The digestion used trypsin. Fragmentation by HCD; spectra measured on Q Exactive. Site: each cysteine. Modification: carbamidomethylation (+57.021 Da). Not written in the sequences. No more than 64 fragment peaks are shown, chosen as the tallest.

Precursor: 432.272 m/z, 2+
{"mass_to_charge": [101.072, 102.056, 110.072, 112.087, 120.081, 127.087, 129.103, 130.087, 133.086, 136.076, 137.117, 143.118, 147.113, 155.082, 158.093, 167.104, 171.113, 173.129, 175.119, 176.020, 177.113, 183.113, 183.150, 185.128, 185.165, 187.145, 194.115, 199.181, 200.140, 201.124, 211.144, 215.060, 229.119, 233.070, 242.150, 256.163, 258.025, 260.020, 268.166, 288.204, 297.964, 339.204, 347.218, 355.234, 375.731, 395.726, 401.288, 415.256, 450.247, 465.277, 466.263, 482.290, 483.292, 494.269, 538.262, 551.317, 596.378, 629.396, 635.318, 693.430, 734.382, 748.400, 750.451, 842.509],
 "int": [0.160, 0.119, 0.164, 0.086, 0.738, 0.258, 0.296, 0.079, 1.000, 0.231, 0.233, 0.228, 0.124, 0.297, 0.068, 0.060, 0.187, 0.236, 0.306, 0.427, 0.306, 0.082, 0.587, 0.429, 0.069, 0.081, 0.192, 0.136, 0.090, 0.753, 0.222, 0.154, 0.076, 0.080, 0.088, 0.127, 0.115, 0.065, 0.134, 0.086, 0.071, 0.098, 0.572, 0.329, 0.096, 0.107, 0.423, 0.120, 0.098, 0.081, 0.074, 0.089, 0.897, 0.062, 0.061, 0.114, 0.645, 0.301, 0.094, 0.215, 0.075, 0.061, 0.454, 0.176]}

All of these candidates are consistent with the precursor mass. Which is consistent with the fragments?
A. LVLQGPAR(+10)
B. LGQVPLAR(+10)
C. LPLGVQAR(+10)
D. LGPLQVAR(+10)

Answer: D, LGPLQVAR(+10). Matching the b and y ions to the spectrum gives 4 for A, 7 for B, 7 for C and 12 for D.

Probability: 99%
Matched peaks: y4 = 483.292, y5 = 596.378, y6++ = 347.218, y7 = 750.451, y1 = 185.128, y3 = 355.234, a2 = 143.118, y6 = 693.430, b2 = 171.113, immonium Q = 101.072, b3 = 268.166, y2 = 256.163, int. PLQ = 339.204, y7++ = 375.731, y4++ = 242.150, y4-NH3 = 466.263